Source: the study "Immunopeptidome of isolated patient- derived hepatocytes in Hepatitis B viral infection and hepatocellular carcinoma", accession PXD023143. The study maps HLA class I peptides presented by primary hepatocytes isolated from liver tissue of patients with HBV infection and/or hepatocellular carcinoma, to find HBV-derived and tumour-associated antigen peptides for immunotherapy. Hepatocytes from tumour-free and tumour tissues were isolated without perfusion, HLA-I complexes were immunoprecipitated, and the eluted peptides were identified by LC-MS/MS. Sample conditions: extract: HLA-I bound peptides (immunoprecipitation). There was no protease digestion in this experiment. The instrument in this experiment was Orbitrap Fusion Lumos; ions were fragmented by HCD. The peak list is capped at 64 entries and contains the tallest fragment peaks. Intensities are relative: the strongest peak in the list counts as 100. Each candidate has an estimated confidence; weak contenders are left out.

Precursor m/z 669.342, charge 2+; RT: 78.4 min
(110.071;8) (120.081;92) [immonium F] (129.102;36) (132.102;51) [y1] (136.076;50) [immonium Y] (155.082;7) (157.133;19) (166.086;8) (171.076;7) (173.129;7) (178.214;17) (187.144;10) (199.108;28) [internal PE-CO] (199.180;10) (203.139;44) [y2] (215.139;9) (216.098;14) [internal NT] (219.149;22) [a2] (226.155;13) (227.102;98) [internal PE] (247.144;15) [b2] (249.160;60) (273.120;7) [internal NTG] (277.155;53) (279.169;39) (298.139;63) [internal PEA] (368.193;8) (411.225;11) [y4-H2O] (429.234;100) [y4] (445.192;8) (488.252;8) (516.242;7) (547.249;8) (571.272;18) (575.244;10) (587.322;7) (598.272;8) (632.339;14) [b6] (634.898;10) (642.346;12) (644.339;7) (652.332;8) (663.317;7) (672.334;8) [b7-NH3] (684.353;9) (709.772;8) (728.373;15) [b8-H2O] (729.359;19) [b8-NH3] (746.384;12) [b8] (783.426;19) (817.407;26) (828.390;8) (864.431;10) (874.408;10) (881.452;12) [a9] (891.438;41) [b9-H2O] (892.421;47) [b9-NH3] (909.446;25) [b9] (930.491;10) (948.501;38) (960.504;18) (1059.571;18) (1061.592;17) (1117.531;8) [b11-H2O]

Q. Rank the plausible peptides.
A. VFNTGLGGYPEAI
Confidence: 99%

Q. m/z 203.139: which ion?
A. The annotation at m/z 203.139 is y2, which stands for the last 2 residues (AI), charge 1+.

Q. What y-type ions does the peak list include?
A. y1, y2 and y4.

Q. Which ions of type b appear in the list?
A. b2, b6, b8 and b9.